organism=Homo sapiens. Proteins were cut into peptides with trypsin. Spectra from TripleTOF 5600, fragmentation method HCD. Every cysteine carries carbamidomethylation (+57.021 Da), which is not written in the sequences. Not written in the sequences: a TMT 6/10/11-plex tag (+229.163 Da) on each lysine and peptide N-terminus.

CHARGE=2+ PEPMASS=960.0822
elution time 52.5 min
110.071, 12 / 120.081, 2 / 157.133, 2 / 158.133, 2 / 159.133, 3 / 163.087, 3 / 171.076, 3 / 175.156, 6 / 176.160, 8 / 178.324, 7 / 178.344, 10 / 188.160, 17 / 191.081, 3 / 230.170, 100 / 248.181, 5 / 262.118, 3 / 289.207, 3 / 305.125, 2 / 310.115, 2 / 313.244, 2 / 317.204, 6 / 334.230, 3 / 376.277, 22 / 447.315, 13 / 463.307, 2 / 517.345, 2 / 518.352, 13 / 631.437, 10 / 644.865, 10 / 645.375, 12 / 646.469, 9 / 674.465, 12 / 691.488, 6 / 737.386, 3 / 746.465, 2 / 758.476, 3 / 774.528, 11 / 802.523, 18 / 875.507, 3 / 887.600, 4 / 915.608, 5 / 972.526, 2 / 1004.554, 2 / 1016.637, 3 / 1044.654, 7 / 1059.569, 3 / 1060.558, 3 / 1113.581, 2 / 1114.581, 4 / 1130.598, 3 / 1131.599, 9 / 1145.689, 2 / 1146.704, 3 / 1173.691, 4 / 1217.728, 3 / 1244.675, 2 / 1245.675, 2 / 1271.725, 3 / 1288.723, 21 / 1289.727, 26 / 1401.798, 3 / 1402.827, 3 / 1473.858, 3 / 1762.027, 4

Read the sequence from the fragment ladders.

Given a precursor m/z of 960.0822 and a charge of 2+, the neutral mass equals 1918.150 Da.

Reading the y ions from the C-terminus, with water plus a proton (19.018) as the start:
y1 376.277: +357.259 = K(+229.16)
y2 447.315: +71.038 = A
y3 518.352: +71.037 = A
y4 631.437: +113.085 = L/I
y5 746.465: +115.028 = D
y6 875.507: +129.042 = E
y7 1004.554: +129.047 = E
From the final y ion to the full peptide (MH+): 914.60 = a gap of unknown composition

Take a proton (1.007) as the start and read the b series from the N-terminus:
b1 317.204: +316.197 = S with the terminal +229.16
b2 674.465: +357.261 = K(+229.16)
b3 802.523: +128.058 = Q
b4 915.608: +113.085 = L/I
b5 1044.654: +129.046 = E
b6 1173.691: +129.037 = E
b7 1288.723: +115.032 = D
b8 1401.798: +113.075 = L/I
(MH+ - H2O) less the final b ion: 499.35 = a gap of unknown composition

The matched peptide reads SKQLEEDIAAK and has a calculated mass of 1918.134 Da. These steps cannot tell L from I.

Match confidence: fairly confident
Labelled peaks:
230.170	cleaved tag
1289.727	b7 isotope
376.277	y1
1288.723	b7
802.523	b3
518.352	y3
447.315	y2
674.465	b2
774.528	a3
631.437	y4
644.865	b7++
646.469	a2
1044.654	b5
317.204	b1
915.608	b4
1173.691	b6
289.207	a1
875.507	y6
1401.798	b8
746.465	y5
1004.554	y7